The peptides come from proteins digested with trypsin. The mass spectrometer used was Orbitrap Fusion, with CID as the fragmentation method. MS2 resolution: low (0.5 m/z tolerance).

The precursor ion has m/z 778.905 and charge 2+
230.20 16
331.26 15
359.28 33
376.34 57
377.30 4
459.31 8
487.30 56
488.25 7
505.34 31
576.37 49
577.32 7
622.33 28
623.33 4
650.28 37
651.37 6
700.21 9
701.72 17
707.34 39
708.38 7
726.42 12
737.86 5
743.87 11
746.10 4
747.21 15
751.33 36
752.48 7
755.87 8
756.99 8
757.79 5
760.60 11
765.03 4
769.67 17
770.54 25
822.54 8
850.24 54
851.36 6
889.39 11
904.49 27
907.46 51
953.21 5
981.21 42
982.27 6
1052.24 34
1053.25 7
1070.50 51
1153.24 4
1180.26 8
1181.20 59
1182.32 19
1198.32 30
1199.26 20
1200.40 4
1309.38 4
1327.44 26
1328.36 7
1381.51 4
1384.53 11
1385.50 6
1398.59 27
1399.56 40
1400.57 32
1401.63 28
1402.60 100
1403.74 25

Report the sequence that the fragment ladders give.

The uncharged mass of the precursor at m/z 778.905 (2+) is 1555.795 Da.

y ions read from the C-terminal end; the starting point is water plus a proton (19.018):
y1 376.34: +357.32 = K(+229.16)
y2 505.34: +129.00 = E
y3 576.37: +71.03 = A
y4 707.34: +130.97 = M
y6 907.46: +200.12 = a gap that may be A + E, or L/I + S, or T + V (this step gives no order)
y7 1070.50: +163.04 = Y
y8 1198.32: +127.82 = Q
Delta (MH+ - last y): 358.48 = E with the terminal +229.16

The b ions, taken from the N-terminus, build up from a proton (1.007):
b1 359.28: +358.27 = E with the terminal +229.16
b2 487.30: +128.02 = Q
b3 650.28: +162.98 = Y
b5 850.24: +199.96 = a gap that may be A + E, or L/I + S, or T + V (this step gives no order)
b6 981.21: +130.97 = M
b7 1052.24: +71.03 = A
Remainder from the last b ion to MH+ minus water: 486.55 = a gap that may be E + K(+229.16) (this step gives no order)

Putting the steps together: (tmt)-EQY[199.96]MAEK(tmt). This is not a full sequence.

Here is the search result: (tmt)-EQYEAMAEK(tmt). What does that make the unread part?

199.96 Da is EA, whose residues add up to 200.080.
Peptide mass: 1555.796 Da (calculated).

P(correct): 0.99
Matched peaks: {"y1": 376.34, "y2": 505.34, "y3": 576.37, "y4": 707.34, "y6": 907.46, "y7": 1070.50, "y8": 1198.32, "b1": 359.28, "b2": 487.30, "b3": 650.28, "b5": 850.24, "b6": 981.21, "b7": 1052.24, "y6-H2O": 889.39, "a1": 331.26, "a2": 459.31, "a3": 622.33, "precursor-H2O 2+": 769.67, "y1 iso1": 377.30, "y3 iso1": 577.32, "b3 iso1": 651.37, "y4 iso1": 708.38, "b5 iso1": 851.36, "b6 iso1": 982.27, "b7 iso1": 1053.25, "y8 iso1": 1199.26}